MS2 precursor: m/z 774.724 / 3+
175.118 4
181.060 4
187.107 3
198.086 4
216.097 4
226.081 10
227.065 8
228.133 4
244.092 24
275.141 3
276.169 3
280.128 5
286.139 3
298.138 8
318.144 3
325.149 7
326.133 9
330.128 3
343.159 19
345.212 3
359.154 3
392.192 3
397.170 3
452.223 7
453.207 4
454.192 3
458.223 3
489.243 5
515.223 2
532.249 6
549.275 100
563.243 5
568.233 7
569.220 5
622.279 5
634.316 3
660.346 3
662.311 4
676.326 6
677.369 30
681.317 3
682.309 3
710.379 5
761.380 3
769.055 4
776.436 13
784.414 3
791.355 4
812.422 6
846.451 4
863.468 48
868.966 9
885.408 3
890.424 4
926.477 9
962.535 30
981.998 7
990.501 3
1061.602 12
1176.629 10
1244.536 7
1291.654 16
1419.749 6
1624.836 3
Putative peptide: QDVQN[+0.9840]LGFKDDVVSVKPGYGR (confidence 0.99)
Theoretical neutral mass: 2321.1652 Da
Bonds covered: 16 of 20
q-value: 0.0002
Species: Flavobacterium johnsoniae
Order not fixed by the main ion series: Q1-D2, G7-F8, G18-G20
Annotation: {"175.12": "y_1", "187.11": "internal VS", "216.10": "a_2", "226.08": "b_2-H2O", "227.07": "b_2-NH3", "228.13": "internal VQ", "244.09": "b_2", "275.14": "y_5^2", "276.17": "internal FK", "286.14": "internal N[+0.9840]LG", "318.14": "internal PGY", "325.15": "b_3-H2O", "326.13": "b_3-NH3", "330.13": "internal DDV", "343.16": "b_3", "359.15": "internal KDD", "452.22": "y_4", "453.21": "b_4-H2O", "454.19": "b_4-NH3", "458.22": "internal KDDV", "532.25": "y_5-NH3", "549.28": "y_5", "568.23": "b_5-H2O", "569.22": "b_5-NH3", "622.28": "b_11-H2O^2", "660.35": "y_6-NH3", "677.37": "y_6", "681.32": "b_6-H2O", "710.38": "y_13^2", "769.06": "precursor-NH3^3", "776.44": "y_7", "812.42": "y_15^2", "863.47": "y_8", "868.97": "y_16^2", "885.41": "b_8-H2O", "926.48": "y_17^2", "962.54": "y_9", "982.00": "y_18-NH3^2", "990.50": "y_18^2", "1061.60": "y_10", "1176.63": "y_11", "1244.54": "b_11-NH3", "1291.65": "y_12", "1419.75": "y_13"}

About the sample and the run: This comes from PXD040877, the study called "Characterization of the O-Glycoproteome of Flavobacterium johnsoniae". This sample is of Flavobacterium johnsoniae UW101 origin. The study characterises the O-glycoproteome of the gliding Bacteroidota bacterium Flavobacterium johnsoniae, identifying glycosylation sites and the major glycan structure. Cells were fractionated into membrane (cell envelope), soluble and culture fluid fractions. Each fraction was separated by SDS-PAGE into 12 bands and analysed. Sample details: strain: UW101; material: soluble fraction; extract: SDS-PAGE gel bands, trypsin digest. Cleavage enzyme: trypsin. Instrument of acquisition: Orbitrap Fusion Lumos.